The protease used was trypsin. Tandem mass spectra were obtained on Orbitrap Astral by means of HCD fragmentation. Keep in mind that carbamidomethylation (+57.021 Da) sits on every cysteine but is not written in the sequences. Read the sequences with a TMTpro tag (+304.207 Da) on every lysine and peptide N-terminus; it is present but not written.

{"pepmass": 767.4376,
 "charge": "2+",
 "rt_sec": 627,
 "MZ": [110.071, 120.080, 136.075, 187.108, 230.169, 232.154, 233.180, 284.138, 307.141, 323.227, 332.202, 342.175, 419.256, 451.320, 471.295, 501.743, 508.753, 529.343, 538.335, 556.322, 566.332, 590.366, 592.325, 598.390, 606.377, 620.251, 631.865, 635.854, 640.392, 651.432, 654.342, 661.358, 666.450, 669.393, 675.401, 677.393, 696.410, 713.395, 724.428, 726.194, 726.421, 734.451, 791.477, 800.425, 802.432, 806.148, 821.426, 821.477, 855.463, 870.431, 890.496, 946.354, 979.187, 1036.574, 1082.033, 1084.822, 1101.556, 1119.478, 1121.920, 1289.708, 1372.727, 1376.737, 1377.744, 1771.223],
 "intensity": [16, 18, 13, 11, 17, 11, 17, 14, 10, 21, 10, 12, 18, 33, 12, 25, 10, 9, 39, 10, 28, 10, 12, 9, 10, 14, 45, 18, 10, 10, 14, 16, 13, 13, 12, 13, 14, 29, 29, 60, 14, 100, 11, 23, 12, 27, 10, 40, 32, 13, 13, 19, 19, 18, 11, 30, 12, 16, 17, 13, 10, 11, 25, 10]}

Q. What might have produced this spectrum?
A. GGFFSPWK
Confidence: highly likely
Not ruled out: none in contention

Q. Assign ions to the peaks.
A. 120.08: imm F | 419.26: b(2) | 451.32: y(1) | 538.34: a(3) | 566.33: b(3) | 713.40: b(4) | 734.45: y(3) | 800.43: b(5) | 821.48: y(4)

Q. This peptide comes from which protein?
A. Membrane-associated guanylate kinase, WW and PDZ domain-containing protein 2 (MAGI2, Q86UL8), residues 682 to 689.

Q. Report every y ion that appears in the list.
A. y1, y3 and y4.